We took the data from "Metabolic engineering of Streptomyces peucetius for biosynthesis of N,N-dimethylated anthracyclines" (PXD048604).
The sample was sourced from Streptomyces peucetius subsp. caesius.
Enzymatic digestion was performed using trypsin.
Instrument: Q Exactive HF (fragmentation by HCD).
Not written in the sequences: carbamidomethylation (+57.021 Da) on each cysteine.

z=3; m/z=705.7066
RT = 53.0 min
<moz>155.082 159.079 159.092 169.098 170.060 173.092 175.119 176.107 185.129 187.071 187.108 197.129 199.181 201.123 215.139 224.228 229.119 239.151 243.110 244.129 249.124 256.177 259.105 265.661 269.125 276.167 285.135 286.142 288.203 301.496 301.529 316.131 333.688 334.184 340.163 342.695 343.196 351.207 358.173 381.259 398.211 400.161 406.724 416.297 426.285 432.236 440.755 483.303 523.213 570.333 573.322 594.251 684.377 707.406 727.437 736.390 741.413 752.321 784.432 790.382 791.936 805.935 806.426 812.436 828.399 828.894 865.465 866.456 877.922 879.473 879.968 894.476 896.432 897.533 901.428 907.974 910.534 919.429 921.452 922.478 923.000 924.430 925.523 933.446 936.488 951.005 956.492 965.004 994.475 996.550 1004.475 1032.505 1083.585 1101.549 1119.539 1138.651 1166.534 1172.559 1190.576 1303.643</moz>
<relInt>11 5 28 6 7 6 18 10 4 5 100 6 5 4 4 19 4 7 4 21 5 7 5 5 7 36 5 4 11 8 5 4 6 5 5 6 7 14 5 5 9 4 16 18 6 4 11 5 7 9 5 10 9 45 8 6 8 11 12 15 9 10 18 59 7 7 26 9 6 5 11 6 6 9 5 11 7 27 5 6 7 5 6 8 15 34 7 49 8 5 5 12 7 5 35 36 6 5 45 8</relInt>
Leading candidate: VRGLGSNQIASLEREFGGGPA
Reliability: confident, 99%
Modifications: none; Precursor error: +5.2 ppm; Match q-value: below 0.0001; Neutral mass: 2114.098 Da; Order not shown by the fragments: V1-R2, G3-L4, P20-A21
Peaks accounted for:
y_2 +PA: 187.108
y_3 +G: 244.129
y_5 +GG: 358.173
y_8 +REF: 790.382
y_9 +E: 919.429
y_10 +L: 1032.505
y_11 +S: 1119.539
y_12 +A: 1190.576
y_13 +I: 1303.643
b_2 +VR: 256.177
b_4 +GL: 426.285
b_5 +G: 483.303
b_6 +S: 570.333
b_7 +N: 684.377
b_7^2: 342.695
b_8 +Q: 812.436
b_8^2: 406.724
b_9 +I: 925.523
b_10 +A: 996.550
b_11 +S: 1083.585
b_14^2 +LER: 741.413
b_15^2 +E: 805.935
b_16^2 +F: 879.473
b_17^2 +G: 907.974
b_18^2 +G: 936.488
b_19^2 +G: 965.004
y_2-H2O: 169.098
y_9-H2O: 901.428
y_11-H2O: 1101.549
y_12-H2O: 1172.559
y_19-H2O^2: 921.452
b_2-NH3: 239.151
b_7-H2O^2: 333.688
b_7-NH3^2: 334.184
b_8-NH3^2: 398.211
b_19-NH3^2: 956.492
internal GP: 155.082
internal IA: 185.129
internal SL: 201.123
internal NQ: 243.110
internal GSN: 259.105
internal GGGP: 269.125
b_16^2+i: 879.968